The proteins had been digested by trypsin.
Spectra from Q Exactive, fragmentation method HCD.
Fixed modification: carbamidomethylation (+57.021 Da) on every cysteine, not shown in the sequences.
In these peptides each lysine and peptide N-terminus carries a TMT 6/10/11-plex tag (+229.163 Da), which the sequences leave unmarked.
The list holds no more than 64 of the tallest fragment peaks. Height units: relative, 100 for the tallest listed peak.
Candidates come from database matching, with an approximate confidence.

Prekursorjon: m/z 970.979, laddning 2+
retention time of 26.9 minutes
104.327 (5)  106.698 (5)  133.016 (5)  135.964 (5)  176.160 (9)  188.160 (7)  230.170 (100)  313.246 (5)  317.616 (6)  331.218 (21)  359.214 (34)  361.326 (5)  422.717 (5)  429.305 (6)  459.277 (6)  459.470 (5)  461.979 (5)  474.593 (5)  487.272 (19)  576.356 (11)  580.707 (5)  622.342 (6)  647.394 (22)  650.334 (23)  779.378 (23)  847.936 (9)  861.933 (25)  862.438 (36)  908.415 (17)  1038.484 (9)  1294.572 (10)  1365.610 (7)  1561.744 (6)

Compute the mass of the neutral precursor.
Result 1939.943 Da; calc: (m/z − 1.00728) × 2.

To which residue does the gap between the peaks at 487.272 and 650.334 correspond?
The residue mass of tyrosine (Y) is 163.063, which matches the gap of 163.062.

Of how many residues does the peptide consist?
It has 12 residues.

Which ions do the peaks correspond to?
230.170 whole tag, 331.218 a1, 359.214 b1, 429.305 int AK, 459.277 a2, 487.272 b2, 576.356 y3, 622.342 a3, 647.394 y4, 650.334 b3, 779.378 b4, 861.933 b10++, 862.438 b10++ 13C, 908.415 b5, 1294.572 b8, 1365.610 b9

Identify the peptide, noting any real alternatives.
EQYEEEQEAKAE [99%]

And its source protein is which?
Myosin-4 (Myh4, Q5SX39), residues 1349 to 1360 (other genes whose proteins hold it: 1).

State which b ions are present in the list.
b1, b2, b3, b4, b5, b8, b9 and b10.

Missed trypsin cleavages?
The chain stayed uncut after K10, which makes 1.